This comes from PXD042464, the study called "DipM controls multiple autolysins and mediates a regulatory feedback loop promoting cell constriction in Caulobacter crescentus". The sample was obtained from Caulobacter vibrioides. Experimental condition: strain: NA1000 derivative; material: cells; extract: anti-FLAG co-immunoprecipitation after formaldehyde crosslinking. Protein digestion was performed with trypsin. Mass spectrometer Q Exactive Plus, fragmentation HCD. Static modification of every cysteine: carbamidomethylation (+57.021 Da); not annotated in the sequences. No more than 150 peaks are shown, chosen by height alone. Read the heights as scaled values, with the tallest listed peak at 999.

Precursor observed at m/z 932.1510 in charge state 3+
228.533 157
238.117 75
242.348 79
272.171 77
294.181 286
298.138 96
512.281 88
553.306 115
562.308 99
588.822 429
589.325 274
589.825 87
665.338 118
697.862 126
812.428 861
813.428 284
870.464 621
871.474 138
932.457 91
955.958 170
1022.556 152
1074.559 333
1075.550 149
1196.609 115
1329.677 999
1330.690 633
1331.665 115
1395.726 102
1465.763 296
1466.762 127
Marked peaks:
272.171  y2 +PR
870.464  y8
1074.559  y10 +GF
1329.677  y13 +PSA
665.338  y13 2+
812.428  b7
1022.556  b9 +PI
562.308  b10 2+ +T
697.862  b13 2+ +AAE
1465.763  b14 +A
553.306  b10-H2O 2+
588.822  b11-H2O 2+
298.138  int. EAP
589.325  b11-H2O 2+ M+1
589.825  b11-H2O 2+ M+2
813.428  b7 M+1
871.474  y8 M+1
1330.690  y13 M+1
1466.762  b14 M+1
Candidate sequences:
- RQDVALEPITAAEAPSAGFPEASLTPR	90%
Modified residues: none
Elemental formula: C122H196N34O41
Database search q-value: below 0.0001
Source protein: 16S rRNA m5C methyltransferase RsmB (rsmB, A0A0H3C582)
Protein positions: 378-404
Observed mass: 2793.431 Da
Residues the ladder does not order: R1-E7, P8-I9, A11-E13, P15-A17, G18-F19, P20-T25, P26-R27